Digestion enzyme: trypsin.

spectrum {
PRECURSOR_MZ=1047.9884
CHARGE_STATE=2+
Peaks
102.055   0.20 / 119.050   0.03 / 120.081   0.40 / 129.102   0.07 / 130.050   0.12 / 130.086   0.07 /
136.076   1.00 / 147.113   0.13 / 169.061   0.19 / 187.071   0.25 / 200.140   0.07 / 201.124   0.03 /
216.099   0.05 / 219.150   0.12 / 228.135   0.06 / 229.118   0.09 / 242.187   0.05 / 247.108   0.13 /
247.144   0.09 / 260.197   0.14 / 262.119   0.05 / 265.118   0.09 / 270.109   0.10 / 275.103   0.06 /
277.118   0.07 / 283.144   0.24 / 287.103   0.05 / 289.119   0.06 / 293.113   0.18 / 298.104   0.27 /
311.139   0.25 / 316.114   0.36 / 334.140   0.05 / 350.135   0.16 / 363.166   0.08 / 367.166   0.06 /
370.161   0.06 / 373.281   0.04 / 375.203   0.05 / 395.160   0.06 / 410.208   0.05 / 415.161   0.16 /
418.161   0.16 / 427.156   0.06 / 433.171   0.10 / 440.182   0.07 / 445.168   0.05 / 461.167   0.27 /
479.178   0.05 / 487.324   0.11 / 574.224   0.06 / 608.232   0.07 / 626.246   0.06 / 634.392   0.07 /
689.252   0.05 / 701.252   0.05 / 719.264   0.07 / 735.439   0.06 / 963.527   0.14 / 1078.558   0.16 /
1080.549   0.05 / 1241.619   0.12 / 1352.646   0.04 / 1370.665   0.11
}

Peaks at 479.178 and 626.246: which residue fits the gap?
For a gap of 147.068, the match is phenylalanine (F), with residue mass 147.068.

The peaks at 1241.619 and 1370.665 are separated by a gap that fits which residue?
Difference 129.046, in line with glutamate (E) (residue mass 129.043).

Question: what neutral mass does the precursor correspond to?
Neutral mass: 2093.962 Da; formula: (m/z − 1.00728) × 2.

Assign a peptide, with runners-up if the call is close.
EGEYFVEYDGGNTFNILK - 99%

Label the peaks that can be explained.
102.055 = a1; 120.081 = Imm-F; 129.102 = y1-H2O; 130.086 = y1-NH3; 136.076 = Imm-Y; 147.113 = y1; 169.061 = b2-H2O; 187.071 = b2; 200.140 = NI-CO internal; 201.124 = VE-CO internal; 216.099 = NT internal; 219.150 = FV-CO internal; 228.135 = NI internal; 229.118 = VE internal; 242.187 = y2-H2O; 247.144 = FV internal; 260.197 = y2; 262.119 = FN internal; 265.118 = EY-CO internal; 275.103 = EY-H2O internal; 283.144 = YF-CO internal; 293.113 = EY internal; 298.104 = b3-H2O; 311.139 = YF internal; 316.114 = b3; 350.135 = GEY internal; 363.166 = NTF internal; 373.281 = y3; 375.203 = FNI internal; 410.208 = YFV internal; 440.182 = EYF internal; 461.167 = b4-H2O; 479.178 = b4; 487.324 = y4; 608.232 = b5-H2O; 626.246 = b5; 634.392 = y5; 735.439 = y6; 963.527 = y9; 1078.558 = y10; 1241.619 = y11; 1352.646 = y12-H2O; 1370.665 = y12

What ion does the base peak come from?
Assignment for m/z 136.076: Imm-Y, i.e. the immonium ion of tyrosine.

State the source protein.
Alpha-2u globulin (Q9JJI0), residues 96 to 113.

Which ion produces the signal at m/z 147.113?
It is y1 at m/z 147.113: the last residue (K), charge 1+.